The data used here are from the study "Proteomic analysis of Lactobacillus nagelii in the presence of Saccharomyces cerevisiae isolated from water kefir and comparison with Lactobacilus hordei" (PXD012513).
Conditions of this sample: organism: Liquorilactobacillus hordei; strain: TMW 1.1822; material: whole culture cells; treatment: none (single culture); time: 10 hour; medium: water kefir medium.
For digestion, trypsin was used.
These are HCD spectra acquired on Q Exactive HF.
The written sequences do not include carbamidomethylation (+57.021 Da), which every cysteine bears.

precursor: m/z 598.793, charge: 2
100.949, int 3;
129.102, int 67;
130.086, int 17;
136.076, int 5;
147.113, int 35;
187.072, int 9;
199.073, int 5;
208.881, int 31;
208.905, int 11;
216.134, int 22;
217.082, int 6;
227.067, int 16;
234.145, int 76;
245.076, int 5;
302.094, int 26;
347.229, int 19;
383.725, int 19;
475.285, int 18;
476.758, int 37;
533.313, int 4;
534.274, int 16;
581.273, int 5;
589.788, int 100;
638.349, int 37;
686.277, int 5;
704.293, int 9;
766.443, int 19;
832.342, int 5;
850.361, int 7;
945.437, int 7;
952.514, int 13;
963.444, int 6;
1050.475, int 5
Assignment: EDGEKYQLSK (confidence 99%)
Chemical formula: C51H81N13O20
Calculated monoisotopic mass: 1195.5721 Da
Source protein: Glutathione peroxidase (BSQ49_01250, A0A3S6QLZ5)
Protein positions: 12-21
Organism: Liquorilactobacillus hordei
Ions assigned:
147.113,y1
234.145,y2
347.229,y3
475.285,y4
638.349,y5
766.443,y6
383.725,y6++
952.514,y8
476.758,y8++
534.274,y9++
245.076,b2
302.094,b3
850.361,b7
963.444,b8
1050.475,b9
129.102,y1-H2O
130.086,y1-NH3
216.134,y2-H2O
227.067,b2-H2O
704.293,b6-H2O
832.342,b7-H2O
945.437,b8-H2O
217.082,a2
589.788,parent-H2O++
187.072,GE internal
136.076,imm Y